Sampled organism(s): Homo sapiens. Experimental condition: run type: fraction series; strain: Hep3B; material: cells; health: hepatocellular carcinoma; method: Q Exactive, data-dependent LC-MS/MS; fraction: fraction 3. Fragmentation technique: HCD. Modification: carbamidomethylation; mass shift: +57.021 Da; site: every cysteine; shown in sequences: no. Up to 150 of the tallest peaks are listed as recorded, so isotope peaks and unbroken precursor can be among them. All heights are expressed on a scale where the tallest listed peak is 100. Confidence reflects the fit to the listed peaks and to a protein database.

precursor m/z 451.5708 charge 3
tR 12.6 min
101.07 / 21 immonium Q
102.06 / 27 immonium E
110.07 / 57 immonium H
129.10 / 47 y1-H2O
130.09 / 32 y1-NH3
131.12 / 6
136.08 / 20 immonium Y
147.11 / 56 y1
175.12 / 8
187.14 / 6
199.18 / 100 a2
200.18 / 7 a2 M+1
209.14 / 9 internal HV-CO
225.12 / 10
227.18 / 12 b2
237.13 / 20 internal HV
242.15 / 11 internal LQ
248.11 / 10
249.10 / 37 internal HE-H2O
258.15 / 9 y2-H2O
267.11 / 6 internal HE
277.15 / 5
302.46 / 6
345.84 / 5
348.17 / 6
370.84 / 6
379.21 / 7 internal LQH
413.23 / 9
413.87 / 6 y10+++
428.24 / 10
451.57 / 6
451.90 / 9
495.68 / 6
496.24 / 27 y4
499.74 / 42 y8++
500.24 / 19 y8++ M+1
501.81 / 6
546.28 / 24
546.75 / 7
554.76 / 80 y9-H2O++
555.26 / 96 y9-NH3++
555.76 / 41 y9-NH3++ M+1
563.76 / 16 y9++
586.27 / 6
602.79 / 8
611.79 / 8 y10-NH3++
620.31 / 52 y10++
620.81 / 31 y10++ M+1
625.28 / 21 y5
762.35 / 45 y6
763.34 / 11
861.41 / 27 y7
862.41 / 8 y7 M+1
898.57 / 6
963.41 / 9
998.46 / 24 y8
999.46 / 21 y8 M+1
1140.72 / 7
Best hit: LLQHVHEGYEK, probability 99%
Monoisotopic mass: 1351.6884 Da; Precursor error: +1.6 ppm; From protein: E3 ubiquitin-protein ligase ARIH1 (ARIH1, Q9Y4X5); Position in protein: 539-549; Order not fixed by the main ion series: G8-E10